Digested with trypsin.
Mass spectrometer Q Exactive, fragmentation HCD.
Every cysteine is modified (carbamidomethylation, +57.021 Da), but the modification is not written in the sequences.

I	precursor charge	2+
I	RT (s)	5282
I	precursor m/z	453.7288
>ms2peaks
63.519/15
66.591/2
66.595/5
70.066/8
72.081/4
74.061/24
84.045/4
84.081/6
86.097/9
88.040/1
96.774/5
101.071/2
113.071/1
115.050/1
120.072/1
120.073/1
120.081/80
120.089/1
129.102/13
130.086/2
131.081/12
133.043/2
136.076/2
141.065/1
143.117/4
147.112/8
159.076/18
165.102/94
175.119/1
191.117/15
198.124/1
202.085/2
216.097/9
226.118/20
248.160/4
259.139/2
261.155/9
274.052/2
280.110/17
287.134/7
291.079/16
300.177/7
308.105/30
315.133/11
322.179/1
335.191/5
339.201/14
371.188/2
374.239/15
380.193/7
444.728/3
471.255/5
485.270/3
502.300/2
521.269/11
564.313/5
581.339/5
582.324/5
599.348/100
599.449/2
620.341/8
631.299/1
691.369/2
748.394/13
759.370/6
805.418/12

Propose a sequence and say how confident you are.
FCPQLNK, 99%

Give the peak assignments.
70.066 imm. P, 84.045 imm. Q-17, 84.081 imm. K-17, 86.097 imm. L/I, 101.071 imm. Q, 120.081 imm. F, 129.102 y1-18, 130.086 y1-17, 133.043 imm. C(cam), 147.112 y1, 198.124 internal PQ-28, 226.118 internal PQ, 261.155 y2, 280.110 a2, 300.177 y5^2, 308.105 b2, 339.201 internal PQL, 374.239 y3, 380.193 y6^2, 485.270 y4-17, 502.300 y4, 582.324 y5-17, 599.348 y5

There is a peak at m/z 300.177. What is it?
m/z 300.177 = y5^2; the last 5 residues (PQLNK), charge 2+.

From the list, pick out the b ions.
b2.

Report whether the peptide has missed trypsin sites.
The peptide contains none.